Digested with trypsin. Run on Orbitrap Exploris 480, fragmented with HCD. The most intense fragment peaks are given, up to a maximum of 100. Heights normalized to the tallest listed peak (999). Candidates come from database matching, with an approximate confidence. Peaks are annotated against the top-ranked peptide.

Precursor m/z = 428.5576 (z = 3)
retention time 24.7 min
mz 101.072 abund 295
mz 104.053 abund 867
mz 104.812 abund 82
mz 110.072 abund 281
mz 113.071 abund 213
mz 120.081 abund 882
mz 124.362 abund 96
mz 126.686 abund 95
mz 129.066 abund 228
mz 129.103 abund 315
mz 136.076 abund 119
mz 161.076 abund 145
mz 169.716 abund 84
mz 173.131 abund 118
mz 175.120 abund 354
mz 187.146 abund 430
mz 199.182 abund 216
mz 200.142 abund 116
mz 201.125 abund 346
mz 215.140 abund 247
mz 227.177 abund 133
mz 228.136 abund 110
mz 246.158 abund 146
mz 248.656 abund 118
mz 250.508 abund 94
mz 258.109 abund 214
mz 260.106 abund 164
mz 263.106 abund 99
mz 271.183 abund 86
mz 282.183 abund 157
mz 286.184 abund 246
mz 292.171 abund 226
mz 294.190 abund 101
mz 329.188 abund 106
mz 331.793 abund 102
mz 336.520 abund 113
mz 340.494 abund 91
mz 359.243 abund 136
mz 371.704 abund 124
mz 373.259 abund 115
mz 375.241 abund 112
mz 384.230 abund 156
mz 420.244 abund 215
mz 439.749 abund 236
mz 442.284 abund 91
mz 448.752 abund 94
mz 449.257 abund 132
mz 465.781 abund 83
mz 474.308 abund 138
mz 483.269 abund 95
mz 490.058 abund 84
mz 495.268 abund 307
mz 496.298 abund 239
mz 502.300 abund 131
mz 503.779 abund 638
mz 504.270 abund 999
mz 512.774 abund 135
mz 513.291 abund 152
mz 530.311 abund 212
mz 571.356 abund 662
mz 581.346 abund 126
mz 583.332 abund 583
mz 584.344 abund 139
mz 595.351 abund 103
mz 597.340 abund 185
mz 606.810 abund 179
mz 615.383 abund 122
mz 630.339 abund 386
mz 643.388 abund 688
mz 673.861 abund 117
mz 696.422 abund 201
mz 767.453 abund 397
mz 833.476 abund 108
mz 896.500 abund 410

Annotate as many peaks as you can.
175.120 y1+ +R, 246.158 y2+ +A, 359.243 y3+ +L, 496.298 y4+ +H, 248.656 y4++, 583.332 y5+ +S, 292.171 y5++, 696.422 y6+ +L, 767.453 y7+ +A, 384.230 y7++, 896.500 y8+ +E, 448.752 y8++, 512.774 y9++ +Q, 606.810 y11++ +GM, 129.066 b2+ +AG, 260.106 b3+ +M, 439.749 y8-H2O++, 503.779 y9-H2O++, 504.270 y9-NH3++, 101.072 a2+, 173.131 internal LS-CO, 201.125 internal LS, 258.109 internal QE, 104.053 imm M, 110.072 imm H

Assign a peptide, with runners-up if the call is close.
AGMQEALSHLAR (confidence 99%)

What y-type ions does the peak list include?
y1, y2, y3, y4, y5, y6, y7, y8, y9 and y11.

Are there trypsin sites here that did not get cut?
Zero missed sites.

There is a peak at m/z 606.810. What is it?
The peak at m/z 606.810 is the ion y11++, which here means the last 11 residues (GMQEALSHLAR), charge 2+.